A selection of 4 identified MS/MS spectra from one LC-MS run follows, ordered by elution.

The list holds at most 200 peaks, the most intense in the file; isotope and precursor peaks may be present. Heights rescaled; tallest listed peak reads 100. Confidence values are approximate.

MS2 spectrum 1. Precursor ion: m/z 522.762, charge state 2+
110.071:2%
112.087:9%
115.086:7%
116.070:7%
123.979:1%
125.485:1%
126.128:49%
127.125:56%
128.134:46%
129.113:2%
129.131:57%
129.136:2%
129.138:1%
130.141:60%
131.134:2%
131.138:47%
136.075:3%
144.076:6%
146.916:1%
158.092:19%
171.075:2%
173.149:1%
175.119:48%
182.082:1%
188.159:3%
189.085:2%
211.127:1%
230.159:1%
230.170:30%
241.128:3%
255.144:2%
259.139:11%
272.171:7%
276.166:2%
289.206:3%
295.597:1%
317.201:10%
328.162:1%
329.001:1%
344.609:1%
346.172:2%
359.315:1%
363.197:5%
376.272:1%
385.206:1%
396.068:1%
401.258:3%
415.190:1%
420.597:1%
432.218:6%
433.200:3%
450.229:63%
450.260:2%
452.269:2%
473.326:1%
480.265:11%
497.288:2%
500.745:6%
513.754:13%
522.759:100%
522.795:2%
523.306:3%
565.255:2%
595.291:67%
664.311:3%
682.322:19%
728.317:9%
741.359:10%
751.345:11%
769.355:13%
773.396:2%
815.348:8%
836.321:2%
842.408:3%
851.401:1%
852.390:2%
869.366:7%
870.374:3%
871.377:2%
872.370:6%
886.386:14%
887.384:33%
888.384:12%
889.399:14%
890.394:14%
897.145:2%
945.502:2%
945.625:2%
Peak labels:
m/z 175.119: y1
m/z 276.166: y2
m/z 363.197: y3
m/z 450.229: y4
m/z 565.255: y5
m/z 728.317: y6
m/z 317.201: b1
m/z 480.265: b2
m/z 595.291: b3
m/z 682.322: b4
m/z 769.355: b5
m/z 158.092: y1-NH3
m/z 259.139: y2-NH3
m/z 346.172: y3-NH3
m/z 432.218: y4-H2O
m/z 433.200: y4-NH3
m/z 664.311: b4-H2O
m/z 751.345: b5-H2O
m/z 852.390: b6-H2O
m/z 289.206: a1
m/z 452.269: a2
m/z 741.359: a5
m/z 513.754: p-H2O(2+)
m/z 522.759: p(2+)
m/z 171.075: internal ST-H2O
m/z 189.085: internal ST
m/z 112.087: imm R-NH3
m/z 129.113: imm R
m/z 136.075: imm Y
m/z 230.170: tag ion
m/z 126.128: reporter ion
m/z 127.125: reporter ion
m/z 128.134: reporter ion
m/z 129.131: reporter ion
m/z 129.136: reporter ion
m/z 129.138: reporter ion
m/z 130.141: reporter ion
m/z 131.134: reporter ion
m/z 131.138: reporter ion
Likeliest peptide: (tmt)-SYN(deam)SSTR, secure
Molecular formula: C40[13C]4H70N11[15N]O17

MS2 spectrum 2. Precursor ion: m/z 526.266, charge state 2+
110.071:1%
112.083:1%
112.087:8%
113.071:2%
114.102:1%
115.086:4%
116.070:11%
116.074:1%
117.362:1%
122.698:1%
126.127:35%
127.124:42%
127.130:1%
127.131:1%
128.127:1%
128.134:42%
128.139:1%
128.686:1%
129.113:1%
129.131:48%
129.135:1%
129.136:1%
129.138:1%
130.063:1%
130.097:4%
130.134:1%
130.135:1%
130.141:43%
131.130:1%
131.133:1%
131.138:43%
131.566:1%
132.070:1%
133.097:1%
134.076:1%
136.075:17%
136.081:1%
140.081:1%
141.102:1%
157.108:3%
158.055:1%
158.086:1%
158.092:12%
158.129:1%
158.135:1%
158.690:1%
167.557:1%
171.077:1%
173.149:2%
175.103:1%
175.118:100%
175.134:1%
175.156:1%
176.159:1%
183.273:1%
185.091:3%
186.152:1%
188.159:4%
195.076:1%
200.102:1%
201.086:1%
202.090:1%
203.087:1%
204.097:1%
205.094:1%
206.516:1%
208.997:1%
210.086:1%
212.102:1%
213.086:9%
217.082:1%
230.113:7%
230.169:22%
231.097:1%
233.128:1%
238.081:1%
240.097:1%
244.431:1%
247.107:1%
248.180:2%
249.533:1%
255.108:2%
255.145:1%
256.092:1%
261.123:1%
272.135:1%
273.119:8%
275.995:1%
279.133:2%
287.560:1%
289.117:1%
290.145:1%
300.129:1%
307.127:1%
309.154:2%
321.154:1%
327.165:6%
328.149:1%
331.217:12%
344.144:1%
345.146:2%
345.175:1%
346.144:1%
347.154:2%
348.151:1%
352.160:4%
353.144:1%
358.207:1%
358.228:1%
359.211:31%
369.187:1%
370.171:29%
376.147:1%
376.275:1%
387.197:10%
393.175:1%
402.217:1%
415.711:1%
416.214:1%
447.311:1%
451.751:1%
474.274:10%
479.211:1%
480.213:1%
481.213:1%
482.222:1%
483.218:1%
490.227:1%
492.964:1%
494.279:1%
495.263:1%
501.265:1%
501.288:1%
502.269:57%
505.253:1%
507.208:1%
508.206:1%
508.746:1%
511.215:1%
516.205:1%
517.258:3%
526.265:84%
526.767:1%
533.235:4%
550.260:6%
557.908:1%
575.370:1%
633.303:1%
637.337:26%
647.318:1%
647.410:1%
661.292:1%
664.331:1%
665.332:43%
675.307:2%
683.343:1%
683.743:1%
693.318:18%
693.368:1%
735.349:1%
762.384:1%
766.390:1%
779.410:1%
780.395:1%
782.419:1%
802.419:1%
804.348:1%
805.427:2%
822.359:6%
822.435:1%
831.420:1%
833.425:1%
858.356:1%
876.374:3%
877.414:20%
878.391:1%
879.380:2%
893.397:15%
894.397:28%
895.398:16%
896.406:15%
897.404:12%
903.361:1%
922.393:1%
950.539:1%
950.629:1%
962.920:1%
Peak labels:
m/z 175.118: y1
m/z 290.145: y2
m/z 387.197: y3
m/z 550.260: y4
m/z 502.269: b5
m/z 665.332: b6
m/z 762.384: b7
m/z 877.414: b8
m/z 157.108: y1-H2O
m/z 158.092: y1-NH3
m/z 272.135: y2-H2O
m/z 273.119: y2-NH3
m/z 369.187: y3-H2O
m/z 370.171: y3-NH3
m/z 533.235: y4-NH3
m/z 647.318: b6-H2O
m/z 474.274: a5
m/z 637.337: a6
m/z 517.258: p-H2O(2+)
m/z 526.265: p(2+)
m/z 185.091: internal PD-CO
m/z 213.086: internal PD
m/z 233.128: internal YP-CO
m/z 261.123: internal YP
m/z 376.147: internal YPD
m/z 112.087: imm R-NH3
m/z 129.113: imm R
m/z 136.075: imm Y
m/z 126.127: reporter ion
m/z 127.124: reporter ion
m/z 127.130: reporter ion
m/z 127.131: reporter ion
m/z 128.127: reporter ion
m/z 128.134: reporter ion
m/z 128.139: reporter ion
m/z 129.131: reporter ion
m/z 129.135: reporter ion
m/z 129.136: reporter ion
m/z 129.138: reporter ion
m/z 130.134: reporter ion
m/z 130.135: reporter ion
m/z 130.141: reporter ion
m/z 131.133: reporter ion
m/z 131.138: reporter ion
m/z 526.767: p(2+) isotope
Likeliest peptide: IVTMGYPDR, probable
Molecular formula: C46H74N12O14S

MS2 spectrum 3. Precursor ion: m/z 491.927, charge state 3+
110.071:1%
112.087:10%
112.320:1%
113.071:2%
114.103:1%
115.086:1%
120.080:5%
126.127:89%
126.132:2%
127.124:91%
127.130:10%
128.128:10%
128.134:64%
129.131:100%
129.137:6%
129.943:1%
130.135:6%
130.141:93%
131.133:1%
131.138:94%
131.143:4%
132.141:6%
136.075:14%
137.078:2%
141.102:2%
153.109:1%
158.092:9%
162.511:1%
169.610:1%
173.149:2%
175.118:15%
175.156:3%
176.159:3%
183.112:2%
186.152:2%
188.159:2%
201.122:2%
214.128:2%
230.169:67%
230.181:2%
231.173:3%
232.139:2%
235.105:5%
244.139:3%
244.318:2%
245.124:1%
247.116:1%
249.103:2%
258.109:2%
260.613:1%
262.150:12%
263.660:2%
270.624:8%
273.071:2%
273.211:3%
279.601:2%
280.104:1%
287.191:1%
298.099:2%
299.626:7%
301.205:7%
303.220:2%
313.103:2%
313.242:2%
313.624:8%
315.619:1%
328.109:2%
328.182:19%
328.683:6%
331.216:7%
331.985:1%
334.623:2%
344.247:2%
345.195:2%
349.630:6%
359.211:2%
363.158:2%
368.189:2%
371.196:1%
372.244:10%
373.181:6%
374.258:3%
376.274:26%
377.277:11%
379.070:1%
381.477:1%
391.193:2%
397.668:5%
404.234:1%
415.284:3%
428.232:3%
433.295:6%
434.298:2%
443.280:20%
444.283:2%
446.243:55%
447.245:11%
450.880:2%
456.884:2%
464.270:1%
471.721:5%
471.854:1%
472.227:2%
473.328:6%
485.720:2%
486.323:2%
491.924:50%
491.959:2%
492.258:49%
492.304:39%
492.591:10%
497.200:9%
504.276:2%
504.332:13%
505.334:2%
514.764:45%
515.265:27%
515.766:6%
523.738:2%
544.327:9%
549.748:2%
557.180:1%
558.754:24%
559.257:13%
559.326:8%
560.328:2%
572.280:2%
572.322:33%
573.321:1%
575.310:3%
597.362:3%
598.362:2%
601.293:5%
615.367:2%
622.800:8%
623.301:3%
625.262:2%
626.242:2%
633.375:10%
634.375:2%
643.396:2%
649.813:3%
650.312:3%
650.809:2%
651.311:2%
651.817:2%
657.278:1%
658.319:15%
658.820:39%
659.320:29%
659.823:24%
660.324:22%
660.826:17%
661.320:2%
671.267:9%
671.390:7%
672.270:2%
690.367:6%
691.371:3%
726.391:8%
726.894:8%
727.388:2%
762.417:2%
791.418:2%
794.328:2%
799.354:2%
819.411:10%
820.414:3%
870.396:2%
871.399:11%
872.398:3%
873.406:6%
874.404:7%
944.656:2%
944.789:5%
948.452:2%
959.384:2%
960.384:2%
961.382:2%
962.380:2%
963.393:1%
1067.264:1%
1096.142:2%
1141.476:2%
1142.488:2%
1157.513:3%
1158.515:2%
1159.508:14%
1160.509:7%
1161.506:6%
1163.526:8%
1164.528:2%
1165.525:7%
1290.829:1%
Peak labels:
m/z 376.274: y1
m/z 504.332: y3
m/z 328.182: y4(2+)
m/z 514.764: y7(2+)
m/z 572.280: y8(2+)
m/z 331.216: b1
m/z 446.243: b2
m/z 559.326: b3
m/z 690.367: b4
m/z 819.411: b5
m/z 486.323: y3-H2O
m/z 428.232: b2-H2O
m/z 303.220: a1
m/z 791.418: a5
m/z 491.924: p(3+)
m/z 230.169: tag ion
m/z 126.127: reporter ion
m/z 126.132: reporter ion
m/z 127.124: reporter ion
m/z 127.130: reporter ion
m/z 128.128: reporter ion
m/z 128.134: reporter ion
m/z 129.131: reporter ion
m/z 129.137: reporter ion
m/z 130.135: reporter ion
m/z 130.141: reporter ion
m/z 131.133: reporter ion
m/z 131.138: reporter ion
m/z 131.143: reporter ion
m/z 132.141: reporter ion isotope
m/z 231.173: tag ion isotope
m/z 328.683: y4(2+) isotope
m/z 377.277: y1 isotope
m/z 447.245: b2 isotope
m/z 492.258: p(3+) isotope
m/z 492.591: p(3+) 2nd isotope
m/z 505.334: y3 isotope
m/z 515.265: y7(2+) isotope
m/z 515.766: y7(2+) 2nd isotope
m/z 560.328: b3 isotope
m/z 691.371: b4 isotope
m/z 820.414: b5 isotope
Likeliest peptide: (tmt)-TDIMEEGAK(tmt) and a sodium ion in place of a proton (+21.982 Da), position not fixed by the fragments, probable

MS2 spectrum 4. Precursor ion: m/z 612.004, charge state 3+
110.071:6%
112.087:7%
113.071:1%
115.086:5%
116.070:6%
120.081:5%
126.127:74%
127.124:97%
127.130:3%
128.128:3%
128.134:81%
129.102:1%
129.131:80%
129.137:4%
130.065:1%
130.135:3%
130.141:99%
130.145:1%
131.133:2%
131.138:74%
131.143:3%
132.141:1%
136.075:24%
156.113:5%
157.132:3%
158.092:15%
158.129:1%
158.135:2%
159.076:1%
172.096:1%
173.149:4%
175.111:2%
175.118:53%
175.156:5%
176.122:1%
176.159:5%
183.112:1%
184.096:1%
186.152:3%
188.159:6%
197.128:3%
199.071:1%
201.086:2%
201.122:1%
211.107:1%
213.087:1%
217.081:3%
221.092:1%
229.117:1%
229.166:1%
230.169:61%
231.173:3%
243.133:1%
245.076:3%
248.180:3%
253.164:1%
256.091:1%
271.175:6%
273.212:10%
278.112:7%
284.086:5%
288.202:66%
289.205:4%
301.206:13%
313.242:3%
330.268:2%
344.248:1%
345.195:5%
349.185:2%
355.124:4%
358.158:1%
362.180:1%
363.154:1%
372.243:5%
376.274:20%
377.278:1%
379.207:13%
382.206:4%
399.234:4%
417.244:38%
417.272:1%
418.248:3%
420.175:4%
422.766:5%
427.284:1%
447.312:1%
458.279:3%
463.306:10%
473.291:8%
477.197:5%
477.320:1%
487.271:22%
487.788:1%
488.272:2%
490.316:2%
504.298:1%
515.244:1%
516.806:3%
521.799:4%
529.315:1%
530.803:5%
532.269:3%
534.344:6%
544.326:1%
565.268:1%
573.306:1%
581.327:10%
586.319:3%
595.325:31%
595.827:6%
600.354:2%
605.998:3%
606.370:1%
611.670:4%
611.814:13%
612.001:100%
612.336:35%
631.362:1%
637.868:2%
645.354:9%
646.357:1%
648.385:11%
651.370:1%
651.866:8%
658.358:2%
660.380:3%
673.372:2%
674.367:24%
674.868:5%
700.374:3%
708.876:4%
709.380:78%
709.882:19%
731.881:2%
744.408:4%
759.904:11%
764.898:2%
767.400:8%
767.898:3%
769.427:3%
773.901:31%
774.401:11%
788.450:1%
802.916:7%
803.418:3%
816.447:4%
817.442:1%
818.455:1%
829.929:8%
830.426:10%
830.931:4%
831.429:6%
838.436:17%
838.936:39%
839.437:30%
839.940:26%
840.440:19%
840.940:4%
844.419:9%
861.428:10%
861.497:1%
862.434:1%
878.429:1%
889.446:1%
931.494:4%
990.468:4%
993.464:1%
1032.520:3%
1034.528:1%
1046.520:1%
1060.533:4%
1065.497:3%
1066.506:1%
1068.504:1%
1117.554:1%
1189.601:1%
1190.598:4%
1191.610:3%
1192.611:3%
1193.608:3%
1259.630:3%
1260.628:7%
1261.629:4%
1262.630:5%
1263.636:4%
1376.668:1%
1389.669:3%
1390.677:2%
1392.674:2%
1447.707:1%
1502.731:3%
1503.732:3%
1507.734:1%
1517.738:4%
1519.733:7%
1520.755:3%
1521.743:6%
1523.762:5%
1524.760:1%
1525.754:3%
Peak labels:
m/z 175.118: y1
m/z 288.202: y2
m/z 417.244: y3
m/z 532.269: y4
m/z 645.354: y5
m/z 861.428: y7
m/z 990.468: y8
m/z 674.367: y9(2+)
m/z 731.881: y10(2+)
m/z 767.400: y11(2+)
m/z 301.206: b1
m/z 372.243: b2
m/z 487.271: b3
m/z 422.766: b4(2+)
m/z 530.803: b6(2+)
m/z 595.325: b7(2+)
m/z 651.866: b8(2+)
m/z 709.380: b9(2+)
m/z 773.901: b10(2+)
m/z 158.092: y1-NH3
m/z 271.175: y2-NH3
m/z 399.234: y3-H2O
m/z 515.244: y4-NH3
m/z 521.799: b6-H2O(2+)
m/z 586.319: b7-H2O(2+)
m/z 700.374: b9-H2O(2+)
m/z 764.898: b10-H2O(2+)
m/z 273.212: a1
m/z 344.248: a2
m/z 605.998: p-H2O(3+)
m/z 612.001: p(3+)
m/z 199.071: internal Q(deam)S-H2O
m/z 201.122: internal LD-CO
m/z 217.081: internal Q(deam)S
m/z 229.117: internal LD
m/z 243.133: internal EL
m/z 245.076: internal DE
m/z 358.158: internal ELD
m/z 473.291: internal DK(tmt)
m/z 544.326: internal ADK(tmt)
m/z 673.372: internal ADK(tmt)Q(deam)
m/z 112.087: imm R-NH3
m/z 230.169: tag ion
m/z 126.127: reporter ion
m/z 127.124: reporter ion
m/z 127.130: reporter ion
m/z 128.128: reporter ion
m/z 128.134: reporter ion
m/z 129.131: reporter ion
m/z 129.137: reporter ion
m/z 130.135: reporter ion
m/z 130.141: reporter ion
m/z 130.145: reporter ion
m/z 131.133: reporter ion
m/z 131.138: reporter ion
m/z 131.143: reporter ion
m/z 132.141: reporter ion isotope
m/z 176.122: y1 isotope
m/z 231.173: tag ion isotope
m/z 289.205: y2 isotope
m/z 418.248: y3 isotope
m/z 488.272: b3 isotope
m/z 595.827: b7(2+) isotope
m/z 612.336: p(3+) isotope
m/z 646.357: y5 isotope
m/z 674.868: y9(2+) isotope
m/z 709.882: b9(2+) isotope
m/z 767.898: y11(2+) isotope
m/z 774.401: b10(2+) isotope
m/z 862.434: y7 isotope
Likeliest peptide: (tmt)-AADK(tmt)Q(deam)SELDELR, secure
Molecular formula: C72[13C]8H134N18[15N]2O28

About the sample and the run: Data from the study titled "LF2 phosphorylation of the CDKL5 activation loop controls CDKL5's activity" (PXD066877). The sample analysed here came from Chlamydomonas reinhardtii. The study asks how the kinase CDKL5 (LF5) is activated by LF2 and how its loss changes cilia in Chlamydomonas. Purified flagella from wild type and lf5 mutant cells, along with CDKL5 mutant and rescued strains, were compared by TMT-labelled proteomics and phosphoproteomics. Each run holds a TMT mix of several strains. Flagella proteins separated by SDS-PAGE, in-gel trypsin digestion, TMT 6-plex labelling, high-pH reversed-phase fractionation (8 fractions) or Fe-NTA phosphopeptide enrichment; nanoLC C18 on Q Exactive Plus or Orbitrap Fusion. Sample conditions: method: TMT 6-plex, Q Exactive Plus. Digestion enzyme: trypsin. For these spectra the fragmentation method was HCD.